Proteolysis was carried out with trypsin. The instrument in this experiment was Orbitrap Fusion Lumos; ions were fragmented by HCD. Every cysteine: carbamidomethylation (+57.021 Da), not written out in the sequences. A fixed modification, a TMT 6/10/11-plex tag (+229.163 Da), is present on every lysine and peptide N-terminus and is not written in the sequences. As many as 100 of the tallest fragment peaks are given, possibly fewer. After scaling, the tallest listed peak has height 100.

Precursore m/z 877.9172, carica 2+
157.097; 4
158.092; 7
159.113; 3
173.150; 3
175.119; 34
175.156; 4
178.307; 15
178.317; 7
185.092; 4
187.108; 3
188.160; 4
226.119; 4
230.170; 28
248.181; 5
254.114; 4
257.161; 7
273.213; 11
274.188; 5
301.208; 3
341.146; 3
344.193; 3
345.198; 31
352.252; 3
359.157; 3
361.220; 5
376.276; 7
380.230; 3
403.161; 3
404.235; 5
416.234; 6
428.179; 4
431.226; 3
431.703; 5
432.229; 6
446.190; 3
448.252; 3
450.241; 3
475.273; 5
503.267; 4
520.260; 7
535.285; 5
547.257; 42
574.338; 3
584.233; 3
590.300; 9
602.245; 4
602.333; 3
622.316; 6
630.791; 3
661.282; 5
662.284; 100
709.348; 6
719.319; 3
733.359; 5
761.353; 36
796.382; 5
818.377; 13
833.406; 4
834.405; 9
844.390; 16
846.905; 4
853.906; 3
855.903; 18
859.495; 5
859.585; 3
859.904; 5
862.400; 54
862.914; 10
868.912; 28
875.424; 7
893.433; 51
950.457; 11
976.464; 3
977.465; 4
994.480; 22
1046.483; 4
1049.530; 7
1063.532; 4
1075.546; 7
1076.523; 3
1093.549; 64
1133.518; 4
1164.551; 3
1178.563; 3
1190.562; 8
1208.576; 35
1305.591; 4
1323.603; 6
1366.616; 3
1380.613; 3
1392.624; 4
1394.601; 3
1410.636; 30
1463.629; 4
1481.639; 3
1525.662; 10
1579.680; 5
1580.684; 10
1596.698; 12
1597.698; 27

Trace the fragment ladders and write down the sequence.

The neutral mass calculated from the precursor m/z 877.9172 and charge 2+ is 1753.820 Da.

Stepping through the y ions from the C-terminus, beginning from water plus a proton (19.018):
y1 175.119: +156.101 = R
y2 274.188: +99.069 = V
y3 361.220: +87.032 = S
y4 448.252: +87.032 = S
y5 535.285: +87.033 = S
y6 622.316: +87.031 = S
y7 709.348: +87.032 = S
y8 796.382: +87.034 = S
y9 893.433: +97.051 = P
y10 994.480: +101.047 = T
y11 1093.549: +99.069 = V
y12 1208.576: +115.027 = D
y13 1323.603: +115.027 = D
y14 1410.636: +87.033 = S
Going from the last y ion to the whole peptide (MH+): 344.19 = D with the terminal +229.16

b-ion ladder, read starting at the N-terminus, from a single proton (1.007):
b1 345.198: +344.191 = D with the terminal +229.16
b2 432.229: +87.031 = S
b3 547.257: +115.028 = D
b4 662.284: +115.027 = D
b5 761.353: +99.069 = V
b6 862.400: +101.047 = T
b8 1046.483: +184.083 = a gap that fits P + S (order open)
b9 1133.518: +87.035 = S
b 1481.639: +348.121 = a gap, left open
From the final b ion to the whole peptide (MH+ minus water): 255.18 = a gap that fits R + V (order open)

Calculated mass 1753.817 Da; matched peptide DSDDVTPSSSSSSVR.

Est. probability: 0.99
What each peak is: b4 at 662.284 | y11 at 1093.549 | b6 at 862.400 | y9 at 893.433 | b3 at 547.257 | b5 at 761.353 | y12 at 1208.576 | y1 at 175.119 | b1 at 345.198 | y14 at 1410.636 | whole tag at 230.170 | precursor-H2O^2 at 868.912 | y10 at 994.480 | b6-H2O at 844.390 | a6 at 834.405 | y12-H2O at 1190.562 | y9-H2O at 875.424 | y1-NH3 at 158.092 | y2-NH3 at 257.161 | y11-H2O at 1075.546 | y7 at 709.348 | y6 at 622.316 | b2 at 432.229 | y13 at 1323.603 | a2 at 404.235 | a5 at 733.359 | y2 at 274.188 | y5 at 535.285 | y8 at 796.382 | y3 at 361.220 | b9 at 1133.518 | y14-H2O at 1392.624 | internal PS at 185.092 | y13-H2O at 1305.591 | internal PS-CO at 157.097 | b8 at 1046.483 | b13-H2O at 1463.629 | y4 at 448.252 | internal SV-CO at 159.113 | y11-NH3 at 1076.523 | y3-NH3 at 344.193 | b13 at 1481.639 | y4-NH3 at 431.226 | internal PSSS at 359.157 | y10-H2O at 976.464 | internal SV at 187.108 | internal PSSSS at 446.190